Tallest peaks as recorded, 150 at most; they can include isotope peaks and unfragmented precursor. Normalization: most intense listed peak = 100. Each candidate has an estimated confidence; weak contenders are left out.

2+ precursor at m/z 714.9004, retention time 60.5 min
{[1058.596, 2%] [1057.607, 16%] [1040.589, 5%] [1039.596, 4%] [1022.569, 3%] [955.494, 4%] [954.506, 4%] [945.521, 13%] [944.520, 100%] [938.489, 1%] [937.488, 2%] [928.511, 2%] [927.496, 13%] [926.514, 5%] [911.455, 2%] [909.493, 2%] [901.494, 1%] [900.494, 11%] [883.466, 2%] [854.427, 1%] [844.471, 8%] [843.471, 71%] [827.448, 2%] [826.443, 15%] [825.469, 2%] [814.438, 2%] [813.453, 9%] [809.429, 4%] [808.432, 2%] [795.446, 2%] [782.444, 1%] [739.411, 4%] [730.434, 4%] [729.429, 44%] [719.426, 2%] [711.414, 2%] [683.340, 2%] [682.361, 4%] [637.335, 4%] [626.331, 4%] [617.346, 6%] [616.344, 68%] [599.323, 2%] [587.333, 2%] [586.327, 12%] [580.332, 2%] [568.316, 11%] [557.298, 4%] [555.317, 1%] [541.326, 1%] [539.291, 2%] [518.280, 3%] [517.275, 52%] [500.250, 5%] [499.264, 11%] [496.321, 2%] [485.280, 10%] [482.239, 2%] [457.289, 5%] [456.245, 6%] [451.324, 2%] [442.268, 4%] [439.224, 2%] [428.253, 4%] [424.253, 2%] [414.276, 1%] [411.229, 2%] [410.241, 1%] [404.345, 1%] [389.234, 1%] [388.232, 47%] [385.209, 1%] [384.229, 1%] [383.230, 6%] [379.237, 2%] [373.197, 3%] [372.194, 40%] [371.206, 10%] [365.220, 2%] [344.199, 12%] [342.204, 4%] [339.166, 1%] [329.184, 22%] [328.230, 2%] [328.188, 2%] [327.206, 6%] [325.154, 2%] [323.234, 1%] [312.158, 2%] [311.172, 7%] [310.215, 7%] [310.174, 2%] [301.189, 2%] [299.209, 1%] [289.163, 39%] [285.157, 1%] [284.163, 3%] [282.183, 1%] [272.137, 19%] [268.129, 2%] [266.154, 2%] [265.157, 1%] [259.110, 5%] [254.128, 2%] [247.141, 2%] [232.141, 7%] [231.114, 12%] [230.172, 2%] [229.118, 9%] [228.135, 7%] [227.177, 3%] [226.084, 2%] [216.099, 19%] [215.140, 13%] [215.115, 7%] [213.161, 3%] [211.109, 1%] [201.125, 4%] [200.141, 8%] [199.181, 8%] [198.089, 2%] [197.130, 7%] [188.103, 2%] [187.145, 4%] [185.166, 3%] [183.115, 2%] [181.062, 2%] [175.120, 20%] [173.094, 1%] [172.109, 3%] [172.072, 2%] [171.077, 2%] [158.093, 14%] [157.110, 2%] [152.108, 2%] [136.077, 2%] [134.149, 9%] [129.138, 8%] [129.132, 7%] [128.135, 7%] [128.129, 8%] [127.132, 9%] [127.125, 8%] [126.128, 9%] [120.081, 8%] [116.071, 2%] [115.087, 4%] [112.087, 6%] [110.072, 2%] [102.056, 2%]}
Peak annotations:
175.120 y1
232.141 y2
289.163 y3
388.232 y4
517.275 y5
616.344 y6
729.429 y7
365.220 y7^2+
843.471 y8
944.520 y9
1057.607 y10
259.110 b2
372.194 b3
485.280 b4
586.327 b5
813.453 b7
157.110 y1-H2O
158.093 y1-NH3
215.115 y2-NH3
272.137 y3-NH3
371.206 y4-NH3
499.264 y5-H2O
500.250 y5-NH3
599.323 y6-NH3
711.414 y7-H2O
825.469 y8-H2O
826.443 y8-NH3
926.514 y9-H2O
927.496 y9-NH3
1039.596 y10-H2O
568.316 b5-H2O
682.361 b6-H2O
683.340 b6-NH3
795.446 b7-H2O
231.114 a2
344.199 a3
185.166 int LV-CO
187.145 int LT-CO
188.103 int TN-CO
197.130 int LT-H2O
198.089 int TN-H2O
199.181 int LL-CO
200.141 int NL-CO
201.125 int VE-CO
211.109 int VE-H2O
213.161 int LV
215.140 int LT
216.099 int TN
227.177 int LL
228.135 int NL
229.118 int VE
311.172 int LTN-H2O
327.206 int NLV
328.188 int VEV
329.184 int LTN
342.204 int LVE
385.209 int VEVG
428.253 int TNLV
442.268 int LLTN
456.245 int NLVE
102.056 immonium E
112.087 immonium R-NH3
120.081 immonium F
373.197 b3 iso1
389.234 y4 iso1
518.280 y5 iso1
587.333 b5 iso1
617.346 y6 iso1
730.434 y7 iso1
827.448 y8-NH3 iso1
844.471 y8 iso1
945.521 y9 iso1
Peptide: Q[Ammonia-loss]FLLTNLVEVGGR
ID confidence: likely, 70%
Neutral mass: 1427.786 Da

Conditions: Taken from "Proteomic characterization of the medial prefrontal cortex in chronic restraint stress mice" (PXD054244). The analysed material came from Mus musculus. The sample: material: medial prefrontal cortex. The peptides come from proteins digested with trypsin. Mass spectrometer: Orbitrap Fusion Lumos.